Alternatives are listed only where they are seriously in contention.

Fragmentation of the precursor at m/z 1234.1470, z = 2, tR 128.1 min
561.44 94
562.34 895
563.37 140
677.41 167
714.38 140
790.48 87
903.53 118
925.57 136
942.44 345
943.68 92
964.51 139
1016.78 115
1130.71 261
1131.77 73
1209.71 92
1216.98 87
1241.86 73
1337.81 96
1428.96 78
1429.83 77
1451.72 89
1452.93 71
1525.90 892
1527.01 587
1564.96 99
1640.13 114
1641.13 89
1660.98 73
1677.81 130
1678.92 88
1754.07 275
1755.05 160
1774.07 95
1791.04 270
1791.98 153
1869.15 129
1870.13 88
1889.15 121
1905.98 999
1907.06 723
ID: IK[Label:13C(6)15N(2)]DAYDNNPGLQNLLLDPYFK[Label:13C(6)15N(2)]
Reliability: confident
Lower-ranked matches: none
Mods: a heavy SILAC label on K2 and a heavy SILAC label on K21; Molecular formula: C101[13C]12H171N23[15N]4O34; Calculated monoisotopic mass: 2466.2766 Da; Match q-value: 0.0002; Source protein: 6-phosphogluconate dehydrogenase, decarboxylating (gnd, Q931R3); Neutral mass: 2466.279 Da
Matched peaks:
b17	1905.98
y4	562.34
y13	1525.90
b17 13C	1907.06
y13 13C	1527.01
b8	942.44
y15	1754.07
b16	1791.04
y9	1130.71
y5	677.41
y15 13C	1755.05
b16 13C	1791.98
b6	714.38
y4 13C	563.37
b8-17	925.57
b15	1677.81
y16	1869.15
b17-17	1889.15
y7	903.53
y8 or y17(2+)	1016.78
y14	1640.13
b14	1564.96
b12	1337.81
b16-17	1774.07
b11	1209.71
y14 13C	1641.13
b13	1451.72
b15 13C	1678.92
y16 13C	1870.13
y6	790.48
y12	1428.96
y12 13C	1429.83
y10-17	1241.86
y9 13C	1131.77
b15-17	1660.98

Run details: The specimen is from Staphylococcus aureus subsp. aureus str. Newman. Proteolytic enzyme: trypsin. Which fragmentation method? CID. Fragment m/z values are accurate only to about 0.5.